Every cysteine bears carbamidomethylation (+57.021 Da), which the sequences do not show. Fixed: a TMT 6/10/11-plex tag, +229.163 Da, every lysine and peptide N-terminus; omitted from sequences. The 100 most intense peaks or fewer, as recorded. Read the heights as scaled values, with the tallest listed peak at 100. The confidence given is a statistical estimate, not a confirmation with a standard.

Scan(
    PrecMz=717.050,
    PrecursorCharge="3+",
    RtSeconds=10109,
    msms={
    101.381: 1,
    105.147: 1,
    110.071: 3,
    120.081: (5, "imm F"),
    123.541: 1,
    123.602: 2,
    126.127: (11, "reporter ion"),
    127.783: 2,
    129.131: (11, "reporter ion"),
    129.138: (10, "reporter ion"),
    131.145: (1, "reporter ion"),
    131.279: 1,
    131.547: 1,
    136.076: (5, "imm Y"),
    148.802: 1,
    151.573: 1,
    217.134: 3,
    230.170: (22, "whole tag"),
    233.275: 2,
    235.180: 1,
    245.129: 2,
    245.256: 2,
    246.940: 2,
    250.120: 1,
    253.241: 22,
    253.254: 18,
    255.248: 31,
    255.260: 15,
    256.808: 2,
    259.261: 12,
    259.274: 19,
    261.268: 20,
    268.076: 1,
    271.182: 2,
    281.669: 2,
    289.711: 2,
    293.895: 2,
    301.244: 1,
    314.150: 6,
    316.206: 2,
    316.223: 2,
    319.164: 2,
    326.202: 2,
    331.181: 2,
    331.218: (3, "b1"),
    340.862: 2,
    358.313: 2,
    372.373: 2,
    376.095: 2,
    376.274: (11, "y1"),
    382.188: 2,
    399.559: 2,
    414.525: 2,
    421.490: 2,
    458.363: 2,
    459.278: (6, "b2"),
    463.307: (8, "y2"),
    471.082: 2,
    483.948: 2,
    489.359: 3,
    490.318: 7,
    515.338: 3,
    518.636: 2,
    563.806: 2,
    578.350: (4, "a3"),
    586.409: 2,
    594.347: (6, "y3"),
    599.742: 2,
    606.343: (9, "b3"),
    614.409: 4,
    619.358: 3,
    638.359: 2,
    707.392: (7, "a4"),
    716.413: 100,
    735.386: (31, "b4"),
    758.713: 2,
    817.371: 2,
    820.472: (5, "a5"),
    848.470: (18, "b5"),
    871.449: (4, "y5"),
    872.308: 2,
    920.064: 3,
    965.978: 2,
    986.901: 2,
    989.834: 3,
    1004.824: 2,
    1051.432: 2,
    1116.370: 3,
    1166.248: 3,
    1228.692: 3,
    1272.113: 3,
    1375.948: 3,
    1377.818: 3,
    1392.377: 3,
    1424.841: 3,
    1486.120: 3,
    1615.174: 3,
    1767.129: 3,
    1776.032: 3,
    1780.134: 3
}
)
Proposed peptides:
* TQFELPFSVNYMSK - almost certain
Mods: only the fixed ones; Monoisotopic mass: 2148.1331 Da; Explained intensity: 30%; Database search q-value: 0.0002; Order taken from the database: P6-V9, N10-Y11

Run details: The sample was obtained from Mytilus galloprovincialis. The sample: material: oocytes; multiplexed conditions: seawater control, DMSO 1.5 M, ethylene glycol 1.5 M, each cryoprotectant with flash freezing or monitored slow freezing; fraction: 7. Peptides were generated by digestion with trypsin. Data acquired on LTQ Orbitrap Elite.